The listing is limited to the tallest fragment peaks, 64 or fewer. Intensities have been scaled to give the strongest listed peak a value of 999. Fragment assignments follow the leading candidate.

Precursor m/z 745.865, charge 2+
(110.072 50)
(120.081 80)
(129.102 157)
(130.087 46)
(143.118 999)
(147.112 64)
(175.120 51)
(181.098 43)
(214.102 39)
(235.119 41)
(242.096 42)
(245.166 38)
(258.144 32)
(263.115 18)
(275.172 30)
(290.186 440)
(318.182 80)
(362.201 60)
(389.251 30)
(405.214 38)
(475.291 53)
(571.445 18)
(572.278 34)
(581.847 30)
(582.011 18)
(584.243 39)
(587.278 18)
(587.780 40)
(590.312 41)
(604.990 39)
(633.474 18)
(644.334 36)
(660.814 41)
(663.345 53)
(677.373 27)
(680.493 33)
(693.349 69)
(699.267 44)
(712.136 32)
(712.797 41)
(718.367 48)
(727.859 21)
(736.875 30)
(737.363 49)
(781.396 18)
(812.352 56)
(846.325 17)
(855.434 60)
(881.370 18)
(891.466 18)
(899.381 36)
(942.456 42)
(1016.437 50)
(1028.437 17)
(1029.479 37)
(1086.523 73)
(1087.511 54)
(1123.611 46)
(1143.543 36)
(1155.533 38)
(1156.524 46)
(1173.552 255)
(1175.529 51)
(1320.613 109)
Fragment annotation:
147.112 y_1 +K
275.172 y_2 +Q
362.201 y_3 +S
475.291 y_4 +L
590.312 y_5 +D
718.367 y_6 +Q
855.434 y_7 +H
942.456 y_8 +S
1029.479 y_9 +S
1086.523 y_10 +G
1173.552 y_11 +S
587.278 y_11 2+
1320.613 y_12 +F
660.814 y_12 2+
318.182 b_2 +[Carbamidomethyl]-IF
405.214 b_3 +S
1016.437 b_9
129.102 y_1-H2O
130.087 y_1-NH3
258.144 y_2-NH3
1155.533 y_11-H2O
1156.524 y_11-NH3
143.118 a_1
290.186 a_2
737.363 prec-NH3 2+
110.072 imm H
120.081 imm F
Shortlist:
  [Carbamidomethyl]-IFSGSSHQDLSQK [85%]
Modified residues: carbamidomethylation on the N-terminus | Monoisotopic mass: 1489.7161 Da | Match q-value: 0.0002 | Precursor neutral mass: 1489.715 Da | Residues the ladder does not order: none

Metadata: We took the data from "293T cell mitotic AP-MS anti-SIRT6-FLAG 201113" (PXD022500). The origin of the sample is Homo sapiens. Experimental condition: strain: HEK293T; material: cells; treatment: paclitaxel (mitotic arrest); time: mitosis; medium: DMEM with 10% fetal bovine serum; extract: anti-FLAG immunoprecipitation, in-gel digest. Digestion was done with trypsin. The instrument was Q Exactive HF, and the fragmentation method was HCD.